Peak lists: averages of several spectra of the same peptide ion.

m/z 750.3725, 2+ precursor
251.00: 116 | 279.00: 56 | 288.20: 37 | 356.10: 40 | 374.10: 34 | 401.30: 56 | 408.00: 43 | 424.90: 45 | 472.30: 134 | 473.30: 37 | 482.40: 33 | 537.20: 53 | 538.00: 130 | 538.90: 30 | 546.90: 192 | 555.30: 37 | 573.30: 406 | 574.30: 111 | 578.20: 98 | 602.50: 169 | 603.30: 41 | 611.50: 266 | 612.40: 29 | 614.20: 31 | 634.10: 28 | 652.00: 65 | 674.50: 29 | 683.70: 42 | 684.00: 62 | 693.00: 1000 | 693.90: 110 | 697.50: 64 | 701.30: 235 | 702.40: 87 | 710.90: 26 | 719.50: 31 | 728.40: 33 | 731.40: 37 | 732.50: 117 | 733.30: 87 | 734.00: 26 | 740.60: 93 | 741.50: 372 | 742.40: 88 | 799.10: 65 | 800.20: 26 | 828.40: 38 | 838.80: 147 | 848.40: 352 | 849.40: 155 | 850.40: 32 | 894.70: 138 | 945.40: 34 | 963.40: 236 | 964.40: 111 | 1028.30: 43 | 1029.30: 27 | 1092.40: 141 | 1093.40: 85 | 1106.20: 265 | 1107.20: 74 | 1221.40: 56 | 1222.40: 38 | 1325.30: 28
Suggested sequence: DYEEDFKTALLR
Certainty: confident, 99%
Modifications: none | Calculated monoisotopic mass: 1498.7304 Da | Protein match: Protein YihD (yihD, P0ADP9) | Residues: 71-82 | Protein's organism: Escherichia coli
Peaks accounted for: 693.00 = y(11)++ | 573.30 = y(5) | 741.50 = precursor-H2O++ | 848.40 = y(7) | 611.50 = y(10)++ | 963.40 = y(8) | 701.30 = y(6) | 546.90 = y(9)++ | 849.40 = y(7) isotope | 1092.40 = y(9) | 472.30 = y(4) | 251.00 = a(2) | 574.30 = y(5) isotope | 964.40 = y(8) isotope | 702.40 = y(6) isotope | 1093.40 = y(9) isotope | 652.00 = b(5) | 799.10 = b(6) | 279.00 = b(2) | 401.30 = y(3) | 537.20 = b(4) | 408.00 = b(3) | 1028.30 = b(8) | 555.30 = y(5)-H2O | 288.20 = y(2) | 473.30 = y(4) isotope | 945.40 = y(8)-H2O | 482.40 = y(8)++ | 634.10 = b(5)-H2O | 1029.30 = b(8) isotope | 800.20 = b(6) isotope

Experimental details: The sample is from Escherichia coli. Fragmentation: CID. Fragment masses are of low resolution, good to about 0.5 m/z.